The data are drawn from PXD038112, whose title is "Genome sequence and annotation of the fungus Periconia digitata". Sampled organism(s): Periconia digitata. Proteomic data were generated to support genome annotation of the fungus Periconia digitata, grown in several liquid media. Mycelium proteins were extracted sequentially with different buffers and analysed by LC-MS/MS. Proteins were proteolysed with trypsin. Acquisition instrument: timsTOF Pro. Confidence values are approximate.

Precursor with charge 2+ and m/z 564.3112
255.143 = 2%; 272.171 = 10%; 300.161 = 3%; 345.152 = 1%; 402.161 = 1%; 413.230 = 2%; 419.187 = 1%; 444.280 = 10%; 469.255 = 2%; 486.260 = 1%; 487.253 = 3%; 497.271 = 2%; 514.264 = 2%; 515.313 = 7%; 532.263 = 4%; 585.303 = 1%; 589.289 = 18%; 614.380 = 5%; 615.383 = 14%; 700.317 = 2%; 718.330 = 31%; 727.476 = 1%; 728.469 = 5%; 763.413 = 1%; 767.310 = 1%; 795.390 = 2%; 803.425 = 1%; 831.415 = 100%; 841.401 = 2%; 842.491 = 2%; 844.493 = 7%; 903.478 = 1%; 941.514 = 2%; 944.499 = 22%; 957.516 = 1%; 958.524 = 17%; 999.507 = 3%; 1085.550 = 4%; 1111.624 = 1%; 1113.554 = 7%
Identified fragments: 444.28 = y4, 515.31 = y5 +A, 614.38 = y6 +V, 727.48 = y7 +L, 842.49 = y8 +D, 957.52 = y9 +D, 413.23 = y8-NH3^2
Putative peptide: GIDDLVAPLSK
How sure: high
PTMs: none; Formula: C50H86N12O17; Bonds covered: 6 of 10; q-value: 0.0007; Precursor neutral mass: 1126.608 Da